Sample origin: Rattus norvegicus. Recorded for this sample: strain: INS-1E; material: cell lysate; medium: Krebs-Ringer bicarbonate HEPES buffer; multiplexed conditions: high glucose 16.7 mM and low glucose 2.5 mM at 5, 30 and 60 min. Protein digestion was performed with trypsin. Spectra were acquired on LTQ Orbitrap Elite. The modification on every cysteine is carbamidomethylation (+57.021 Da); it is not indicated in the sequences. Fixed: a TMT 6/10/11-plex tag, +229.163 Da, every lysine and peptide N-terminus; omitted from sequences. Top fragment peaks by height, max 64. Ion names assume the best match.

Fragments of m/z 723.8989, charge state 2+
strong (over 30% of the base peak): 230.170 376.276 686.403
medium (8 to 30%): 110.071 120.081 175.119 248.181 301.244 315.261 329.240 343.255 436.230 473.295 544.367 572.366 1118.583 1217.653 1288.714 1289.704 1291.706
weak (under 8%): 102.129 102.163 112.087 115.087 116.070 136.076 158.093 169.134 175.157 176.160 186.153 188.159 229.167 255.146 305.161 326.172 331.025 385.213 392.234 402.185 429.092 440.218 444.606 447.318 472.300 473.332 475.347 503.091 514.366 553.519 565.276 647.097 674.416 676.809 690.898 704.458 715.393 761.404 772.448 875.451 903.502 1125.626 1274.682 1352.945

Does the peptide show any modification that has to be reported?
No, none to report.

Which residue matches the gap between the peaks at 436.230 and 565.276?
Subtraction gives 129.046, which matches the residue mass of glutamate (E) (129.043).

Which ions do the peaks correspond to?
- 175.119: y_1+
- 436.230: y_3+
- 565.276: y_4+
- 761.404: y_6+
- 875.451: y_7+
- 1118.583: y_10+
- 329.240: b_1+
- 473.295: b_3+
- 572.366: b_4+
- 686.403: b_5+
- 1125.626: b_9+
- 158.093: y_1-NH3+
- 305.161: y_2-NH3+
- 301.244: a_1+
- 544.367: a_4+
- 715.393: precursor-NH3++
- 326.172: internal PVE
- 440.218: internal NPVE
- 112.087: Imm-R-NH3
- 120.081: Imm-F
- 230.170: intact tag

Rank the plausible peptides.
  VGSVNPVENFR (99%)

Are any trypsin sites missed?
None.

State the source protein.
X-ray repair cross complementing 5 (Xrcc5, A0ABK0LB79), residues 734 to 744 (not unique: other genes encoding it, 1).